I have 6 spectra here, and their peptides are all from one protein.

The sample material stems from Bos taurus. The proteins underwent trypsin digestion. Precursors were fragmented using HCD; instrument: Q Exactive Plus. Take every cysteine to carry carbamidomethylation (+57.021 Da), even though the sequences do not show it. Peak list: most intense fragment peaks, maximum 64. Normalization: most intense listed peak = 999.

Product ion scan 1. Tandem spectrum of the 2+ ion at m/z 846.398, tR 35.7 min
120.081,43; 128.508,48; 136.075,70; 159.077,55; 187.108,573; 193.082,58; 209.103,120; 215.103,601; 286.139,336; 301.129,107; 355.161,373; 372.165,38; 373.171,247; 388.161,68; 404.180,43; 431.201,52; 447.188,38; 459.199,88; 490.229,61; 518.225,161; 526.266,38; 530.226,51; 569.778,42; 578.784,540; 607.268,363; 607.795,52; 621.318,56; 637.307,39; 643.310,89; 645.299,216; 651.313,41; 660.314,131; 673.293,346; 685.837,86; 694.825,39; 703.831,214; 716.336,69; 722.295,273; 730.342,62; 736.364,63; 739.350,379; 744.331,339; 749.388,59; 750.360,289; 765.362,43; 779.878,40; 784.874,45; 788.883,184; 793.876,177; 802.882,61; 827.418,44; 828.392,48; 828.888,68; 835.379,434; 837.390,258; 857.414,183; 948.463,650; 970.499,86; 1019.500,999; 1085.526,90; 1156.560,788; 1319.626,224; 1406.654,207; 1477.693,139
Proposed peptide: DVASYHALLDREESS
Estimated confidence: very high, 99%
Peaks accounted for:
- 136.075: imm(Y)
- 159.077: internal AS
- 187.108: a2
- 193.082: y2
- 209.103: internal HA
- 215.103: b2
- 286.139: b3
- 301.129: internal YH
- 355.161: b4-18
- 372.165: internal YHA
- 373.171: b4
- 388.161: internal SYH
- 459.199: internal ASYH
- 518.225: b5-18
- 569.778: y10-18(2+)
- 578.784: y10(2+)
- 607.268: y5
- 621.318: b11(2+)
- 645.299: a6
- 651.313: y11-18(2+)
- 660.314: y11(2+)
- 673.293: b6
- 685.837: b12(2+)
- 694.825: y12-18(2+)
- 703.831: y12(2+)
- 716.336: a7
- 722.295: y6
- 730.342: y13-18(2+)
- 739.350: y13(2+)
- 744.331: b7
- 750.360: b13(2+)
- 779.878: y14-18(2+)
- 784.874: b14-18(2+)
- 788.883: y14(2+)
- 793.876: b14(2+)
- 835.379: y7
- 837.390: precursor-18(2+)
- 857.414: b8
- 948.463: y8
- 970.499: b9
- 1019.500: y9
- 1085.526: b10
- 1156.560: y10
- 1319.626: y11
- 1406.654: y12
- 1477.693: y13

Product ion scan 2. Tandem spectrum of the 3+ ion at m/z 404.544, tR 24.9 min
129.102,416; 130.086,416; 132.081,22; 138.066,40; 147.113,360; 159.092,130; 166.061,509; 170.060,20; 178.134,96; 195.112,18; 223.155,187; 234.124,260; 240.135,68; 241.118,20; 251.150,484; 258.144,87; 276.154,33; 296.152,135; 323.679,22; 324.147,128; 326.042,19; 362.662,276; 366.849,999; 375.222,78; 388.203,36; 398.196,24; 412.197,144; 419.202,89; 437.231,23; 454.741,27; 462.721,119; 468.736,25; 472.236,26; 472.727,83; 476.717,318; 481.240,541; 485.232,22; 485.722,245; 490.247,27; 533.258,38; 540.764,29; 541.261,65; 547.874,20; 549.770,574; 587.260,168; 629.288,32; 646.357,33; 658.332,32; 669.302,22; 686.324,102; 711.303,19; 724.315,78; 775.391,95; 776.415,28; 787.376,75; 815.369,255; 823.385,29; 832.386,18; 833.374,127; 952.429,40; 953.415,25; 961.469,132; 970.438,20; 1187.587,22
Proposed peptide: IHWERDVEK
Estimated confidence: very high, 99%
Peaks accounted for:
- 129.102: y1-18
- 130.086: y1-17
- 147.113: y1
- 159.092: imm(W)
- 223.155: a2
- 251.150: b2
- 258.144: y2-18
- 276.154: y2
- 296.152: internal HW-28
- 323.679: y5(2+)
- 324.147: internal HW
- 366.849: y8(3+)
- 375.222: y3
- 388.203: y6(2+)
- 419.202: b6(2+)
- 437.231: b3
- 468.736: b7(2+)
- 472.236: y4-18
- 472.727: y7-17(2+)
- 481.240: y7(2+)
- 490.247: y4
- 533.258: b8(2+)
- 540.764: y8-18(2+)
- 541.261: y8-17(2+)
- 549.770: y8(2+)
- 587.260: internal WERD
- 646.357: y5
- 775.391: y6
- 961.469: y7

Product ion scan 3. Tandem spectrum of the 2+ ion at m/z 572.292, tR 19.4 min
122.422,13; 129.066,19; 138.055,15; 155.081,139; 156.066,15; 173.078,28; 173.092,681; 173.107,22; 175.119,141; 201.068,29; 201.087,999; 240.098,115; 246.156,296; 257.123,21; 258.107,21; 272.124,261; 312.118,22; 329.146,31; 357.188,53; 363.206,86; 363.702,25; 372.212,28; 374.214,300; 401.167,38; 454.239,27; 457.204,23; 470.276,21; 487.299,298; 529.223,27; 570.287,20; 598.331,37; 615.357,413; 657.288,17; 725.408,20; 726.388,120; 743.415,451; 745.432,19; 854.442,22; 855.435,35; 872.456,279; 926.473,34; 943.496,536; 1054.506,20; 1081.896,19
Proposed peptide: AEAEQQLQAR
Estimated confidence: very high, 99%
Peaks accounted for:
- 173.092: a2
- 175.119: y1
- 201.087: b2
- 240.098: internal EQ-18
- 246.156: y2
- 257.123: internal QQ
- 258.107: internal EQ
- 272.124: b3
- 329.146: internal AEQ
- 357.188: y3-17
- 363.702: y6-17(2+)
- 372.212: y6(2+)
- 374.214: y3
- 401.167: b4
- 457.204: internal AEQQ
- 470.276: y4-17
- 487.299: y4
- 529.223: b5
- 598.331: y5-17
- 615.357: y5
- 657.288: b6
- 726.388: y6-17
- 743.415: y6
- 854.442: y7-18
- 855.435: y7-17
- 872.456: y7
- 926.473: y8-17
- 943.496: y8

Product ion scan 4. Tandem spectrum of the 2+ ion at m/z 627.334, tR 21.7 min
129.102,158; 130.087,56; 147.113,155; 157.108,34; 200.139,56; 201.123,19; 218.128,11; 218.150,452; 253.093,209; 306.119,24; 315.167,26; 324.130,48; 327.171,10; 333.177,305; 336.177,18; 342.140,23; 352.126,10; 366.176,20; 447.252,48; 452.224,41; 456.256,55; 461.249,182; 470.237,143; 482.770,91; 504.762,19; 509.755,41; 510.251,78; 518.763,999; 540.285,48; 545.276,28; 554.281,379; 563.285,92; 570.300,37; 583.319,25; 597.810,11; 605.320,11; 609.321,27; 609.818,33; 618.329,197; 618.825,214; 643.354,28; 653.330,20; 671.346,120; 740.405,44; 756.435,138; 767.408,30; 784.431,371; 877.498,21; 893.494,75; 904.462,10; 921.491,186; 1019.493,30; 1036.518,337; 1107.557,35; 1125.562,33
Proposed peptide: RGLENTLHDAK
Estimated confidence: very high, 99%
Peaks accounted for:
- 129.102: y1-18
- 130.087: y1-17
- 147.113: y1
- 200.139: y2-18
- 201.123: y2-17
- 218.150: y2
- 253.093: internal HD
- 315.167: y3-18
- 324.130: internal HDA
- 327.171: b6-18(2+)
- 333.177: y3
- 336.177: b6(2+)
- 366.176: internal LHD
- 452.224: y4-18
- 456.256: b4
- 461.249: b8(2+)
- 470.237: y4
- 509.755: b9-18(2+)
- 510.251: b9-17(2+)
- 518.763: b9(2+)
- 545.276: b10-18(2+)
- 554.281: b10(2+)
- 570.300: b5
- 583.319: y5
- 618.329: precursor-18(2+)
- 618.825: precursor-17(2+)
- 643.354: a6
- 671.346: b6
- 756.435: a7
- 767.408: b7-17
- 784.431: b7
- 893.494: a8
- 904.462: b8-17
- 921.491: b8
- 1019.493: b9-17
- 1036.518: b9
- 1107.557: b10

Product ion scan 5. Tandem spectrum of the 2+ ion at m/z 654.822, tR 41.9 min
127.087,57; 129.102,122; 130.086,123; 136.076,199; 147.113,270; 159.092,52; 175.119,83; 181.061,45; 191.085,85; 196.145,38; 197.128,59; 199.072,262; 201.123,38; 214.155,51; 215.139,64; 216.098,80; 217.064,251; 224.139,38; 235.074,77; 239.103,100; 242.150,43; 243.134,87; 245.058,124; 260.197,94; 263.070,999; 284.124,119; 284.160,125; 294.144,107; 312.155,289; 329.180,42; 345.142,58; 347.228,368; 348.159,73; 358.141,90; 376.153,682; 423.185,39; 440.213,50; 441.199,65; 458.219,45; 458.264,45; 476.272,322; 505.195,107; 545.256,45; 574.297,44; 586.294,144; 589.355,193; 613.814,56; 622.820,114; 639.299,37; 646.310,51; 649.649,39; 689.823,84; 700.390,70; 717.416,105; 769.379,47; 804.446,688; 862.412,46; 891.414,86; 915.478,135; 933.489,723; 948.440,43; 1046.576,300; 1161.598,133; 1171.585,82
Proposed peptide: M(ox)DLESQIESLK
Estimated confidence: very high, 99%
Peaks accounted for:
- 129.102: y1-18
- 130.086: y1-17
- 147.113: y1
- 199.072: b2-64
- 201.123: internal SL
- 214.155: internal QI-28
- 215.139: internal LE-28
- 216.098: internal SQ
- 235.074: a2
- 242.150: internal QI
- 243.134: internal LE
- 245.058: b2-18
- 260.197: y2
- 263.070: b2
- 312.155: b3-64
- 329.180: internal SQI
- 345.142: internal ESQ
- 347.228: y3
- 348.159: a3
- 358.141: b3-18
- 376.153: b3
- 441.199: b4-64
- 458.264: y4-18
- 476.272: y4
- 505.195: b4
- 589.355: y5
- 622.820: precursor-64(2+)
- 646.310: precursor-17(2+)
- 700.390: y6-17
- 717.416: y6
- 804.446: y7
- 915.478: y8-18
- 933.489: y8
- 1046.576: y9
- 1161.598: y10

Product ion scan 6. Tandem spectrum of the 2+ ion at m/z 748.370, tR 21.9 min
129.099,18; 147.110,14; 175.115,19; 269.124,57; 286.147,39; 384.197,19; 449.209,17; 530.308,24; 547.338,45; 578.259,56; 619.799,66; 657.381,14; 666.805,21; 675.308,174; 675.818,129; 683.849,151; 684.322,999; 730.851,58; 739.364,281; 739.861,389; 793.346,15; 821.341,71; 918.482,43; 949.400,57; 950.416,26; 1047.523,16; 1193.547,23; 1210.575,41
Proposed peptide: ERYENEQPFRK
Estimated confidence: very high, 99%
Peaks accounted for:
- 147.110: y1
- 269.124: b2-17
- 286.147: b2
- 449.209: b3
- 530.308: y4-17
- 547.338: y4
- 578.259: b4
- 666.805: b10-17(2+)
- 675.308: b10(2+)
- 683.849: y10(2+)
- 739.364: precursor-18(2+)
- 739.861: precursor-17(2+)
- 793.346: a6
- 821.341: b6
- 918.482: y7
- 949.400: b7
- 1047.523: y8
- 1193.547: y9-17
- 1210.575: y9

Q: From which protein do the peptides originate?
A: Phakinin (BFSP2, Q28177).

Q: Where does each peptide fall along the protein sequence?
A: ERYENEQPFRK (190-200), MDLESQIESLK (221-231), IHWERDVEK (277-285), RGLENTLHDAK (343-353), AEAEQQLQAR (379-388), DVASYHALLDREESS (401-415).

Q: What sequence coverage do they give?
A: Of the 415 residues in the protein, the peptides cover 67, or 16%.